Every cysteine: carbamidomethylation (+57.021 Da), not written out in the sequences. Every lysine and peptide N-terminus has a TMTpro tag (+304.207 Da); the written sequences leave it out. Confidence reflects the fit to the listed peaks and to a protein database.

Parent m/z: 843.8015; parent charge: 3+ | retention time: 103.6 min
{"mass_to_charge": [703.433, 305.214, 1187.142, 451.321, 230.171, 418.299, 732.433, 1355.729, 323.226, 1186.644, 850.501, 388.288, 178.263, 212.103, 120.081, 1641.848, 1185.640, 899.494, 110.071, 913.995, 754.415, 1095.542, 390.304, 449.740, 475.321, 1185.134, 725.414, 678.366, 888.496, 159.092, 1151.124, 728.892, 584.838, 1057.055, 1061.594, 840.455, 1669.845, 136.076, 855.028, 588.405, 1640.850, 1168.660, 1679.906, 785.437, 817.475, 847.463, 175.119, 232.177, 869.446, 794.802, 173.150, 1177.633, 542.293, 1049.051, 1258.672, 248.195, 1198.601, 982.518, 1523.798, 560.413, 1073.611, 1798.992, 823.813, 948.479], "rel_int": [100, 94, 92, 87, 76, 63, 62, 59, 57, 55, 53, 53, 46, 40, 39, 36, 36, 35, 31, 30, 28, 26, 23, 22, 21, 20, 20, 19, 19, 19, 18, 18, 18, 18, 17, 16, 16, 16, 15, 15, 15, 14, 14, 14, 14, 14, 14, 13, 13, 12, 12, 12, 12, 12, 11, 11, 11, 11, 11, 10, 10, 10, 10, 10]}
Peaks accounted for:
m/z 451.32: y1 +K
m/z 732.43: y4 +GSH
m/z 869.45: y5 +D(na)
m/z 982.52: y6 +I
m/z 1258.67: y8 +YL
m/z 1355.73: y9 +P
m/z 678.37: y9(2+)
m/z 1679.91: y12 +PNL
m/z 840.46: y12(2+)
m/z 914.00: y13(2+) +F
m/z 418.30: b1 +L
m/z 475.32: b2 +G
m/z 588.41: b3 +L
m/z 703.43: b4 +D
m/z 850.50: b5 +F
m/z 1061.59: b7 +PN
m/z 390.30: a1
m/z 560.41: a3
m/z 110.07: imm(H)
m/z 120.08: imm(F)
m/z 136.08: imm(Y)
m/z 305.21: tag ion
Rank 1: LGLDFPNLPYLIDGSHK and a sodium ion in place of a proton (+21.982 Da), position not fixed by the fragments (90%)

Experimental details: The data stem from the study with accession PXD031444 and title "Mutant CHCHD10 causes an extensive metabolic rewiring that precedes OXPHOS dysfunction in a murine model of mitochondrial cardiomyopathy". Species sampled: Mus musculus. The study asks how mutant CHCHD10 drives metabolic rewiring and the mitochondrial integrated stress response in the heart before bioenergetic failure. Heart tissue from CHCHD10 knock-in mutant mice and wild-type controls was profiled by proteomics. Sample conditions: material: heart. The protease here was trypsin. The mass spectrometer used was Orbitrap Fusion Lumos, with HCD as the fragmentation method.